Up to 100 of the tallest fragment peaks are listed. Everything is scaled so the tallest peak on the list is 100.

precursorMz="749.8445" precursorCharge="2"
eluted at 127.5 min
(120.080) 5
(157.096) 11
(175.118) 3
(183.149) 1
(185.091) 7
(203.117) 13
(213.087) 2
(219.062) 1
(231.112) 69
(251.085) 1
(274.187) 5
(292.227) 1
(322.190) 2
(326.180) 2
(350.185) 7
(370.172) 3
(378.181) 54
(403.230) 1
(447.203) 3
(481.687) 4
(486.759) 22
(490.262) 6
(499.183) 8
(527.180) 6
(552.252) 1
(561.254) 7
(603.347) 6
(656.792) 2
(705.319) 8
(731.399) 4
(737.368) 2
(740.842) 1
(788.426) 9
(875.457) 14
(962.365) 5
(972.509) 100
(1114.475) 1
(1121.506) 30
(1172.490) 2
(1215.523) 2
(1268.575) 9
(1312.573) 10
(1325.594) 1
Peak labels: y1 175.118; y2 274.187; y3 403.230; y4 490.262; y5 603.347; y6 731.399; y7 788.426; y8 875.457; y9 972.509; y9++ 486.759; y10 1121.506; y10++ 561.254; y11 1268.575; y12 1325.594; b2 231.112; b3 378.181; b4 527.180; y10-H2O++ 552.252; a2 203.117; a3 350.185; a4 499.183; prec-H2O++ 740.842; internal-PS-CO 157.096; internal-PS 185.091; internal-PSGQ 370.172; immonium F 120.080
Interpretation: [Delta:H(2)C(2)]-FGFC[Methylthio]PSGQLSEVR
Match confidence: 0.90
Mass error: -0.0 ppm; Explained intensity: 89%; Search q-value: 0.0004; Protein: EGF-like domain-containing protein (HPBE_LOCUS18535, A0A183G9C4); Location: 32-44

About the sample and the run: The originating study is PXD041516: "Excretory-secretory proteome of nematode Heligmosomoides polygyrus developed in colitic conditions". The sample material stems from Heligmosomoides polygyrus bakeri. The study compares the excretory-secretory proteins of Heligmosomoides polygyrus bakeri fourth-stage larvae, males and females, that developed in mice with dextran sulphate sodium-induced colitis or in untreated control mice. Larvae were collected six days after infection, cultured by sex, and their secreted proteins identified by LC-MS/MS. The proteins had been digested by trypsin. Recorded on LTQ Orbitrap Elite.